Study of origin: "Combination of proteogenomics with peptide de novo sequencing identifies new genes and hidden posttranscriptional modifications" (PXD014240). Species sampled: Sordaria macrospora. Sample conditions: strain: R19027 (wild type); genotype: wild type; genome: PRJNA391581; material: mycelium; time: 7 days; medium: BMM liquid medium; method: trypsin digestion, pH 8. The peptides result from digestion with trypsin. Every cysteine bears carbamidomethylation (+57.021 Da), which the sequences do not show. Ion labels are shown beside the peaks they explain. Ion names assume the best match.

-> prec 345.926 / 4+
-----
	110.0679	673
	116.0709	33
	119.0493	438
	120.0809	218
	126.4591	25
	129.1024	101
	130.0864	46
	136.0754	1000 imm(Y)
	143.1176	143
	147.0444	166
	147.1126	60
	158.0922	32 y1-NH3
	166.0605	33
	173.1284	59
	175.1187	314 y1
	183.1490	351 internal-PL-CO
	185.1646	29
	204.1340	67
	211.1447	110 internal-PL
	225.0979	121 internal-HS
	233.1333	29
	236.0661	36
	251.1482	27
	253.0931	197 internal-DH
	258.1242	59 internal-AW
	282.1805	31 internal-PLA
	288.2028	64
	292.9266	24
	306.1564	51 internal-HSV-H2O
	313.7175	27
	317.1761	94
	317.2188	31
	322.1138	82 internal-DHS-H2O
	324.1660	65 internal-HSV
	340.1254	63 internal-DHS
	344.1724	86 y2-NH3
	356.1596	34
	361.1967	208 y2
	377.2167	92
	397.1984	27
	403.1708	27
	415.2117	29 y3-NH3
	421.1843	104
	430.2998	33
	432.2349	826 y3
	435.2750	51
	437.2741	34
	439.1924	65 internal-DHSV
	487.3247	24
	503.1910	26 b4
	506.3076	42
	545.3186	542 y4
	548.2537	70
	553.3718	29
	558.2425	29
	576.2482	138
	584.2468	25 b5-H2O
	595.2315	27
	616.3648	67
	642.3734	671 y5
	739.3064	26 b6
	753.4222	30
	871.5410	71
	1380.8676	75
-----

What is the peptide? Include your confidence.
1. YDHSVHPLAWR (confidence 99%)
Apparently also in the isolation window: AVIHELGIGK, 3+, precursor 346.21. Ions: y1 (147.1126); y2 (204.1340); y3 (317.2188); y5 (487.3247); y6 (616.3648); y7 (753.4222)